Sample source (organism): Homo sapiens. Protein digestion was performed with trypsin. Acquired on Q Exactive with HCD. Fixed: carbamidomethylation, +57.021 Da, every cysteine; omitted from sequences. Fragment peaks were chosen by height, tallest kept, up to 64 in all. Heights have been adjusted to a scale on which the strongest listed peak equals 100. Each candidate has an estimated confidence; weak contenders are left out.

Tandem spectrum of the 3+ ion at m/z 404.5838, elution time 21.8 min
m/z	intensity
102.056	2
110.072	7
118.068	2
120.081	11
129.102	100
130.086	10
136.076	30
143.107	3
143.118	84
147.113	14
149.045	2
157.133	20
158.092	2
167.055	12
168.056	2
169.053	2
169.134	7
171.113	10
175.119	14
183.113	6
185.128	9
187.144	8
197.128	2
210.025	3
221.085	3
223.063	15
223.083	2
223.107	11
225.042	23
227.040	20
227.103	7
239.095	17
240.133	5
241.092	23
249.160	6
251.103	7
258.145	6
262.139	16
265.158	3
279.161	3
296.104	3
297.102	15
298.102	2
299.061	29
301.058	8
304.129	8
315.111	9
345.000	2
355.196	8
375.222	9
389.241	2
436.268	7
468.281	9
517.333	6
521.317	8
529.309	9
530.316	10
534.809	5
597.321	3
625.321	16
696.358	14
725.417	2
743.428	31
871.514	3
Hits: {"GLGLKPEKLEK": "99%"}
Mods: none; Calculated mass: 1210.7285 Da; Share of listed intensity explained: 41%; Bonds covered: 6 of 10; Order taken from the database: G1-L2, G3-L4, P6-E7, L9-E10
Annotated peaks:
mz,ion
102.056,Imm-E
129.102,y1-H2O
130.086,y1-NH3
143.118,a2
147.113,y1
171.113,b2
258.145,y2-H2O
355.196,internal KPE
389.241,y3
436.268,y7++
468.281,internal LKPE
517.333,y4
521.317,y9++
597.321,internal PEKLE
725.417,y6-H2O
743.428,y6
871.514,y7